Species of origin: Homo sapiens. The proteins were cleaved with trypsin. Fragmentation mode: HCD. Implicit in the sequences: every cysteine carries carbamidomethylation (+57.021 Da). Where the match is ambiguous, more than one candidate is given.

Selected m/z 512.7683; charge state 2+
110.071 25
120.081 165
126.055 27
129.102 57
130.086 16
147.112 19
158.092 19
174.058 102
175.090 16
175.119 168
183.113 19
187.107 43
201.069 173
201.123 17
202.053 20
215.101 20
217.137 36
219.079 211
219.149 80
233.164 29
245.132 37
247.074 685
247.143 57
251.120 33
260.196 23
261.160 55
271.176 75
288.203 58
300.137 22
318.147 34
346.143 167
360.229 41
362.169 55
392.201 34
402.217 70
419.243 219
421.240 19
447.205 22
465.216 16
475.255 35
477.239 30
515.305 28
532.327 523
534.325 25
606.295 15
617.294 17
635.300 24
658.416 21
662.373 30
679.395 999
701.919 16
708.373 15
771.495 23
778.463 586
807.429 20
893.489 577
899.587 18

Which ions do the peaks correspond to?
120.081  imm(F)
158.092  y1-NH3
175.119  y1
187.107  DV-CO internal
215.101  DV internal
217.137  LM-CO internal
219.079  a2
219.149  VF-CO internal
233.164  FL-CO internal
245.132  LM internal
247.074  b2
247.143  VF internal
261.160  FL internal
271.176  y2-NH3
288.203  y2
318.147  a3
346.143  b3
360.229  VFL internal
362.169  DVF internal
392.201  FLM internal
402.217  y3-NH3
419.243  y3
475.255  DVFL internal
515.305  y4-NH3
532.327  y4
606.295  b5
662.373  y5-NH3
679.395  y5
778.463  y6
893.489  y7

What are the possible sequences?
* MDVFLMIR	very strong

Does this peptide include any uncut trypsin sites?
Zero.

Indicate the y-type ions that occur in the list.
y1, y2, y3, y4, y5, y6 and y7.